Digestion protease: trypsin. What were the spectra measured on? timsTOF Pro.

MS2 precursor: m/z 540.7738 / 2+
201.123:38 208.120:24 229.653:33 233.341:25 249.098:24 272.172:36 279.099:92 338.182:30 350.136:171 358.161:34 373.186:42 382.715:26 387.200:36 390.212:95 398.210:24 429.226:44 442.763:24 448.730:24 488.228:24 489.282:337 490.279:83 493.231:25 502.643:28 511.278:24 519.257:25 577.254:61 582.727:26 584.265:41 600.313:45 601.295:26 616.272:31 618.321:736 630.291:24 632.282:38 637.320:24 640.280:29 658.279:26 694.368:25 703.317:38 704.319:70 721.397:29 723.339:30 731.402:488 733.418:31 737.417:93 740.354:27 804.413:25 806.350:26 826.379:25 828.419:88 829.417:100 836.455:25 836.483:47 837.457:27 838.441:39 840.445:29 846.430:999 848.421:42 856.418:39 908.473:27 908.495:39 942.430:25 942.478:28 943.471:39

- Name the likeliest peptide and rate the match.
  AYDIEVNTR (99%)

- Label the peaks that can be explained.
  279.10 (internal-YD) | 350.14 (b3) | 358.16 (internal-DIE) | 373.19 (y3-NH3) | 390.21 (y3) | 489.28 (y4) | 600.31 (y5-H2O) | 601.30 (y5-NH3) | 618.32 (y5) | 731.40 (y6) | 828.42 (y7-H2O) | 829.42 (y7-NH3) | 846.43 (y7)

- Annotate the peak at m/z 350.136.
  The peak at m/z 350.136 is assigned to b3, which represents the first 3 residues (AYD), charge 1+.

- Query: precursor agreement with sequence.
  From the calculated m/z, 540.7696, an error of +7.7 ppm follows.

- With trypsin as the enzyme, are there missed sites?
  None.

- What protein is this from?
  Flotillin-1 (FLOT1, O75955), residues 222 to 230.